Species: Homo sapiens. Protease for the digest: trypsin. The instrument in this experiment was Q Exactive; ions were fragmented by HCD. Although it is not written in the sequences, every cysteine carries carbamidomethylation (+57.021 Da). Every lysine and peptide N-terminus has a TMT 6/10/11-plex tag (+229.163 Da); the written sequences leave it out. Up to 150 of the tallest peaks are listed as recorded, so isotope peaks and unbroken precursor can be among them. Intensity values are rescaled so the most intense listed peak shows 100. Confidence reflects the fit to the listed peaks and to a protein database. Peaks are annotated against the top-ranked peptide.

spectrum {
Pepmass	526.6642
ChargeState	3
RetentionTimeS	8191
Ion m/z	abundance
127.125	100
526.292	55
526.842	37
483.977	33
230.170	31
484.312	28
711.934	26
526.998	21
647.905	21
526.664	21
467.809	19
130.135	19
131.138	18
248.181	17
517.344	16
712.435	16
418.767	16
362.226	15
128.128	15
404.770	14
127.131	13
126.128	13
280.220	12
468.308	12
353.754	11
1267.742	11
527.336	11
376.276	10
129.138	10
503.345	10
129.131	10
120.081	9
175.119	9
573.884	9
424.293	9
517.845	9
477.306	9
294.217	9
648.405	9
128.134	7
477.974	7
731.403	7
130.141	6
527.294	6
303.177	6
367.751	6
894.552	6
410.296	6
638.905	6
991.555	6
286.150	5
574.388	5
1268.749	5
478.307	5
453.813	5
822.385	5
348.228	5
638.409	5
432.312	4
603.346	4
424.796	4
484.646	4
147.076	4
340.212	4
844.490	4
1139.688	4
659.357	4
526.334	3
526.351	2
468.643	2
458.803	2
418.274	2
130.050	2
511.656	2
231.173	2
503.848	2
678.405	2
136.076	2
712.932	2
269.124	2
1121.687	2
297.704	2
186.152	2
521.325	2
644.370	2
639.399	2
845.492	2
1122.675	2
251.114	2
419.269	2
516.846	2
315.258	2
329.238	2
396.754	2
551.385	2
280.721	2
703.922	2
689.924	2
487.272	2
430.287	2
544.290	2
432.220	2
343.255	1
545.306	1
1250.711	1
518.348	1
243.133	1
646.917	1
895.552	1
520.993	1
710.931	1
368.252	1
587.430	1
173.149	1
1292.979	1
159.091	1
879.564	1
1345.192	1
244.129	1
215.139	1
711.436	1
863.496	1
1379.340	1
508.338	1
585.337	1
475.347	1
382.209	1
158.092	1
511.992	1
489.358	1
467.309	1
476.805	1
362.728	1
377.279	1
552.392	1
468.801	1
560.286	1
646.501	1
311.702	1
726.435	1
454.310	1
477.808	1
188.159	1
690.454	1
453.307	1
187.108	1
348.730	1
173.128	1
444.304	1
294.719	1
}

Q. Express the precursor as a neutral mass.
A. The value is 1576.971 Da, the product of (m/z − 1.00728) and 3.

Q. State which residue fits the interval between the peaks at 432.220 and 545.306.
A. The gap equals 113.086 and corresponds to leucine or isoleucine (L/I), which has a residue mass of 113.084.

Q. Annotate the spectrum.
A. [(127.125, "reporter"), (230.170, "intact tag"), (526.998, "p+++ 13C"), (526.664, "p+++"), (467.809, "b4++"), (130.135, "reporter"), (131.138, "reporter"), (517.344, "b5++"), (128.128, "reporter"), (127.131, "reporter"), (126.128, "reporter"), (468.308, "b4++ 13C"), (527.336, "p+++ 13C2"), (129.138, "reporter"), (129.131, "reporter"), (120.081, "imm F"), (573.884, "b6++"), (424.293, "b3++"), (517.845, "b5++ 13C"), (294.217, "b1++"), (128.134, "reporter"), (731.403, "y6+"), (130.141, "reporter"), (527.294, "y4-H2O+"), (303.177, "y2+"), (367.751, "b2++"), (638.905, "b7++ 13C"), (991.555, "y8+"), (286.150, "y2-NH3+"), (574.388, "b6++ 13C"), (638.409, "b7++"), (424.796, "b3++ 13C"), (147.076, "y1+"), (844.490, "y7+"), (458.803, "b4-H2O++"), (231.173, "intact tag 13C"), (521.325, "p-NH3+++ 13C"), (644.370, "y5+"), (845.492, "y7+ 13C"), (487.272, "y8-H2O++"), (432.220, "y3+"), (545.306, "y4+"), (518.348, "b5++ 13C2"), (520.993, "p-NH3+++"), (368.252, "b2++ 13C"), (587.430, "b1+"), (508.338, "b5-H2O++"), (294.719, "b1++ 13C")]

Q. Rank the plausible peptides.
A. KFLSVLERQ (prob. 99%)

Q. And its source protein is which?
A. Epoxide hydrolase 1 (EPHX1, P07099), residues 447 to 455.